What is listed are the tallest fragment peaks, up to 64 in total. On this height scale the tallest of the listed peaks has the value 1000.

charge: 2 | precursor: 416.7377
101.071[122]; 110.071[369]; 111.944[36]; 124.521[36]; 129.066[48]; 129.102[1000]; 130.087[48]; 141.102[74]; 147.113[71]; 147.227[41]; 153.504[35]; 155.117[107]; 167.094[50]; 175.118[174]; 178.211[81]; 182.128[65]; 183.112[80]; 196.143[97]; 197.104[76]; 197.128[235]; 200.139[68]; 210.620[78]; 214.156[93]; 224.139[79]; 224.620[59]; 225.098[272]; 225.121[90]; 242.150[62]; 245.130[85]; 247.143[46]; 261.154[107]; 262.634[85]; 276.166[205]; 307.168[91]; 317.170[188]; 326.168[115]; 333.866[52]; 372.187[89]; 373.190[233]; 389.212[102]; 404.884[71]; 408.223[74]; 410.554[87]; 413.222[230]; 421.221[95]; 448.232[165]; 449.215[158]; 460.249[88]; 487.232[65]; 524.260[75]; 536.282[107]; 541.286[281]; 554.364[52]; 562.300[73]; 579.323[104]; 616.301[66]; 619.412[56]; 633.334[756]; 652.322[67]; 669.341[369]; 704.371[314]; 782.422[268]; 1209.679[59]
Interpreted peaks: 147.113 [y1 +K] | 261.154 [y2 +N] | 389.212 [y3 +Q] | 536.282 [y4 +F] | 633.334 [y5 +P] | 317.170 [y5++] | 704.371 [y6 +A] | 200.139 [b2 +KA] | 129.102 [y1-H2O] | 130.087 [y1-NH3] | 372.187 [y3-NH3] | 616.301 [y5-NH3] | 182.128 [b2-H2O] | 183.112 [b2-NH3] | 669.341 [b6-NH3] | 408.223 [precursor-NH3++] | 487.232 [internal PFQN] | 101.071 [immonium Q]
Candidate peptides:
1) KAPFQNK (99%)
Modified residues: none
Elemental formula: C38H61N11O10
Precursor mass error: +0.7 ppm
Bond coverage: 6 of 6
Measured neutral mass: 831.461 Da
Stretches of unproven order: none

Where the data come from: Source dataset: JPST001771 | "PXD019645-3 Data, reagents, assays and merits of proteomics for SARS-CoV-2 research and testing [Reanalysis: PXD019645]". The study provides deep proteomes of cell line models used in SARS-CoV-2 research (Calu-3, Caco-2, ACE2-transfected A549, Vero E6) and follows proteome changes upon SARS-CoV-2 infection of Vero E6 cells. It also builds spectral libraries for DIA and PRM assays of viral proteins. Recorded for this sample: material: cells. The proteins were cleaved with trypsin. The experiment used Orbitrap Fusion Lumos as its mass spectrometer.